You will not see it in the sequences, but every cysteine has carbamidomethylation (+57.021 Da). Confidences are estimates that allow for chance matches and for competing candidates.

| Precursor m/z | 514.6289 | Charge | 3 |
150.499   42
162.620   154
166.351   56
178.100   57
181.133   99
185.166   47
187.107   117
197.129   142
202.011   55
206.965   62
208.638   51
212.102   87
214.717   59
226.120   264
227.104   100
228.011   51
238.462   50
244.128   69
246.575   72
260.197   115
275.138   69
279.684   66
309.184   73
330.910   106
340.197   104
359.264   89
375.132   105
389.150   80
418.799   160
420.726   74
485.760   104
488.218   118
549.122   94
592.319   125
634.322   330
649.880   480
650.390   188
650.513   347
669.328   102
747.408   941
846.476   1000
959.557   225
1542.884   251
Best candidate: KDPNKLVLCDVLK
Estimated confidence: firm, 99%
Close rivals: none close
Modified residues: only the fixed ones | Calculated monoisotopic mass: 1540.8647 Da | Precursor mass error: +0.1 ppm | Share of listed intensity explained: 61% | Source protein: Glutamine synthetase (glulb, A0A6P6PCG8) | Neutral mass: 1540.865 Da
Identified fragments:
internal PN 212.102
b(2)-H2O 226.120
b(2)-NH3 227.104
b(2) 244.128
y(2) 260.197
b(6)-NH3++ 340.197
y(3) 359.264
internal CDV 375.132
internal LCD 389.150
internal VLCD 488.218
b(10)++ 592.319
y(5) 634.322
y(11)++ 649.880
y(6) 747.408
y(7) 846.476
y(8) 959.557

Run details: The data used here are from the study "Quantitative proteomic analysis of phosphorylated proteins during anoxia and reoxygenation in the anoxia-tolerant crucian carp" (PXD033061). Source species: Carassius carassius. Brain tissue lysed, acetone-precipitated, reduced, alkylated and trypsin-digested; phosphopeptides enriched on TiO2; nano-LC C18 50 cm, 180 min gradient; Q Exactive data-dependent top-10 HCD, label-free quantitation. The sample: material: brain; extract: phosphopeptides (TiO2 enrichment). Proteins were cut into peptides with trypsin. The mass spectrometer was Q Exactive.